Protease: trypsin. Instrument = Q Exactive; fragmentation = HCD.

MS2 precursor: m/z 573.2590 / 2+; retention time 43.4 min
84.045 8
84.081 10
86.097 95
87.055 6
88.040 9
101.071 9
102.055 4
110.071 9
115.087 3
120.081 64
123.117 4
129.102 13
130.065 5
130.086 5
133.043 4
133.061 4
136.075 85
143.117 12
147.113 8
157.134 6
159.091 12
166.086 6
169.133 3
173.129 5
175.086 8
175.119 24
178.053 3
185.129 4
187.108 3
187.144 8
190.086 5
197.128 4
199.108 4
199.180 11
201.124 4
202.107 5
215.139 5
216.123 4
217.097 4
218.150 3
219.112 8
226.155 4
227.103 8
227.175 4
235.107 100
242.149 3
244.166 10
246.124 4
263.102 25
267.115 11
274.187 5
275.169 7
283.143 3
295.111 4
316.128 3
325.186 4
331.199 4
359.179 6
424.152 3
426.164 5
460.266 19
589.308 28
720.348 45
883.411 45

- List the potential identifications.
  DFYMEWVR
Certainty: 99%
Runners-up: none

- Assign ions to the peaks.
  84.045: imm(E-H2O)
88.040: a1
102.055: imm(E)
120.081: imm(F)
136.075: imm(Y)
159.091: imm(W)
175.119: y1
235.107: a2
263.102: b2
267.115: internal YM-CO
274.187: y2
295.111: internal YM
316.128: internal EW
424.152: internal YME
426.164: b3
460.266: y3
589.308: y4
720.348: y5
883.411: y6

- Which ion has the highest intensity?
  The peak at m/z 235.107 is the ion a2, which here means the first 2 residues (DF), charge 1+, minus CO.